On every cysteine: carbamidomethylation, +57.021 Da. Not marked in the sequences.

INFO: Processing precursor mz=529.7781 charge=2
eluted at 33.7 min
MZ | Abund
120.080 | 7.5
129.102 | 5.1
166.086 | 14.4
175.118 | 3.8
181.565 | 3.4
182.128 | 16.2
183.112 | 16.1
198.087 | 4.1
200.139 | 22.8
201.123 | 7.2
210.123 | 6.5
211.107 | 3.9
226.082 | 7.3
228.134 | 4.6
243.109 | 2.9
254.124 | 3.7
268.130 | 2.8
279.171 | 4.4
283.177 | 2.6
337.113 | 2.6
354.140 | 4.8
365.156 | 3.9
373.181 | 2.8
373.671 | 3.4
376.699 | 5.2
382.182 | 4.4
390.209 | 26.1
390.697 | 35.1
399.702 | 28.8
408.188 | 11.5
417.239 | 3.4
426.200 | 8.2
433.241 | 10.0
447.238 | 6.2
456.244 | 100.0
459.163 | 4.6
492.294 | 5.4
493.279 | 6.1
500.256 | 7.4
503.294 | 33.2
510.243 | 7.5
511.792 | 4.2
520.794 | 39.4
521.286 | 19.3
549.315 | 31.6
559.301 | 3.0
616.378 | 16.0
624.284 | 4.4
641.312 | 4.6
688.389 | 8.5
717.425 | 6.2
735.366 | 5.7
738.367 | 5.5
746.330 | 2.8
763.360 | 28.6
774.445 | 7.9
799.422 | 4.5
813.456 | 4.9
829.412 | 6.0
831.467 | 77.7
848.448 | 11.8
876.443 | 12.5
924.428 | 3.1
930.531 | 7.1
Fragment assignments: 166.086 = y1+ +F, 279.171 = y2+ +I, 492.294 = y4+ +GR, 549.315 = y5+ +G, 417.239 = y7++ +QR, 226.082 = b2+ +[Gln->pyro-Glu]-QN, 354.140 = b3+ +Q, 510.243 = b4+ +R, 624.284 = b6+ +GG, 390.697 = b7++ +R, 447.238 = b8++ +I, 688.389 = y6-NH3+, 337.113 = b3-NH3+, 763.360 = b7-NH3+, 382.182 = b7-NH3++, 876.443 = b8-NH3+, 198.087 = a2+, 120.080 = imm(F)
Sequence: [Gln->pyro-Glu]-QNQRGGRIF (near certain, 99%)
Modified residues: cyclisation to pyroglutamate on the N-terminus; Calculated monoisotopic mass: 1057.5417 Da; Precursor mass error: -0.1 ppm; Bond coverage: 7 of 8; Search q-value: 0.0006; From protein: Ferritin heavy chain (FTH1, P02794); Position in protein: 74-82; Protein's organism: Homo sapiens; Measured neutral mass: 1057.542 Da; Order not shown by the fragments: Q1-N2

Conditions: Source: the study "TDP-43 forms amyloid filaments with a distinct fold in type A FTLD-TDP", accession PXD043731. Organism of origin: Homo sapiens. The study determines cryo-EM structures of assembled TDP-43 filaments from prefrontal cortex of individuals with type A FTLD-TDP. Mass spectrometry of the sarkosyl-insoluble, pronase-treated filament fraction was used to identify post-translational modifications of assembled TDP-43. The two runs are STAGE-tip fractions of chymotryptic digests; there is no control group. Cleavage enzyme: chymotrypsin. Instrument used: Orbitrap Eclipse. Fragmentation used: HCD.